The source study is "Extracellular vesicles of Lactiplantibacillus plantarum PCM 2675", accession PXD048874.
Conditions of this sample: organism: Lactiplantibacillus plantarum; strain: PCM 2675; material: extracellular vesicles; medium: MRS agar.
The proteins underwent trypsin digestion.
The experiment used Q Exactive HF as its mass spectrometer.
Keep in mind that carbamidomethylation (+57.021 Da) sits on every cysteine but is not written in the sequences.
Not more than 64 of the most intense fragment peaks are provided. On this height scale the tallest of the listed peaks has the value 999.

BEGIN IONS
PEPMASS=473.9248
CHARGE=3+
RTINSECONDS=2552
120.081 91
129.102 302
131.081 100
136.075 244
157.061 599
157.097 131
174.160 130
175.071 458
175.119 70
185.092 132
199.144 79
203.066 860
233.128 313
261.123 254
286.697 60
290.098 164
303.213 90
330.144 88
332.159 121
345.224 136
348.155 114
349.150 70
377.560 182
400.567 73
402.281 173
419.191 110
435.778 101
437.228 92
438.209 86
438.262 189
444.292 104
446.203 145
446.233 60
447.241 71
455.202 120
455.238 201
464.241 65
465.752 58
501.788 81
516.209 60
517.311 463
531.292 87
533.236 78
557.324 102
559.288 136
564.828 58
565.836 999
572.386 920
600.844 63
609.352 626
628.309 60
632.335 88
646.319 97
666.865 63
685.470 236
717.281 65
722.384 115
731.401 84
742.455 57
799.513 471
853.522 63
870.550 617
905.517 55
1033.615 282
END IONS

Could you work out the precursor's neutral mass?
The m/z less the proton mass (1.00728), all multiplied by 3, is 1418.753 Da.

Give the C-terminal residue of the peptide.
Lysine, K.

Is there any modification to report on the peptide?
No, there is none to report.

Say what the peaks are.
303.213 y2+; 402.281 y3+; 572.386 y5+; 286.697 y5++; 685.470 y6+; 799.513 y7+; 870.550 y8+; 435.778 y8++; 1033.615 y9+; 517.311 y9++; 565.836 y10++; 377.560 y10+++; 609.352 y11++; 666.865 y12++; 203.066 b2+; 290.098 b3+; 129.102 y1-H2O+; 853.522 y8-NH3+; 557.324 y10-NH3++; 600.844 y11-NH3++; 717.281 b7-H2O+; 175.071 a2+; 157.097 SP-CO internal; 185.092 SP internal; 233.128 PY-CO internal; 261.123 PY internal; 330.144 SPY-H2O internal; 332.159 PYA internal; 348.155 SPY internal; 349.150 YAN internal; 419.191 SPYA internal; 446.203 PYAN internal; 559.288 PYANI internal; 136.075 Imm-Y

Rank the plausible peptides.
SDSPYANIVAVRK
Certainty: very high